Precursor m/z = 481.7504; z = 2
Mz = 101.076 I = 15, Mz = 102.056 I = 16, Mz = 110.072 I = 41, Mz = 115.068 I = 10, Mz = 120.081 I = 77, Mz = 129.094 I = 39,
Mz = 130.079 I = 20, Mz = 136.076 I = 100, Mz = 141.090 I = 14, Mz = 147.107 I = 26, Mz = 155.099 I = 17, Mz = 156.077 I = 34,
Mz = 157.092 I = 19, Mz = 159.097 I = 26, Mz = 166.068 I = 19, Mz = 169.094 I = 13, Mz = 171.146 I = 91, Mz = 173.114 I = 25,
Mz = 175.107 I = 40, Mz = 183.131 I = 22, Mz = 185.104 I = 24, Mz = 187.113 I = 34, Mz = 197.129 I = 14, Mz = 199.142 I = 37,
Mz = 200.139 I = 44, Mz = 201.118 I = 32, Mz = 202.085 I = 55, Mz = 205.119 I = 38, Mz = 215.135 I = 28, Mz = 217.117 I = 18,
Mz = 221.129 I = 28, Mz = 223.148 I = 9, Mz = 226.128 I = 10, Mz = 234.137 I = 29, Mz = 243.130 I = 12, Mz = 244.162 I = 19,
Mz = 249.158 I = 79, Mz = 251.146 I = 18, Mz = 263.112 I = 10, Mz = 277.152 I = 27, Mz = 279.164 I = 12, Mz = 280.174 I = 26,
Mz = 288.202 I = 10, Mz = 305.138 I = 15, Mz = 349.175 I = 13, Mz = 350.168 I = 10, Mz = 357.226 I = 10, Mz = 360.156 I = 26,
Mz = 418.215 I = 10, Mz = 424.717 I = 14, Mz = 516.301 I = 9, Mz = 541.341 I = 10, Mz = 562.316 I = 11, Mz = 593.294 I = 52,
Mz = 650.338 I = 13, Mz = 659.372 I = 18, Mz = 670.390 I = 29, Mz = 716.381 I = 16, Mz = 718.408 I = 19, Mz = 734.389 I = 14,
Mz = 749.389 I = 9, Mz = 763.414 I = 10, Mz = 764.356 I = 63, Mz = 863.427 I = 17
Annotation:
| m/z | ion |
|---|---|
| 349.175 | y3 +DSK |
| 593.294 | y5 +PF |
| 764.356 | y7 +GN |
| 863.427 | y8 +V |
| 199.142 | b2 +VV |
| 217.117 | y2-NH3 |
| 171.146 | a2 |
| 360.156 | int(PFD) |
| 120.081 | Imm-F |
Peptide call: VVGNPFDSK
P(correct): 98%
PTMs: none; Theoretical neutral mass: 961.4869 Da; Precursor mass error: -0.7 ppm; Intensity explained: 24%; Bond coverage: 4 of 8; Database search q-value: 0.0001; Source protein: Aldehyde dehydrogenase, mitochondrial (ALDH2, P05091); Location: 347-355; Observed mass: 961.486 Da; Stretches of unproven order: G3-N4, P5-F6, D7-K9

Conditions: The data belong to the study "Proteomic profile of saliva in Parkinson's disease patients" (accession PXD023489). Organism(s): Homo sapiens. Sample details: material: saliva. The proteins underwent trypsin digestion. Instrument for these spectra: Q Exactive.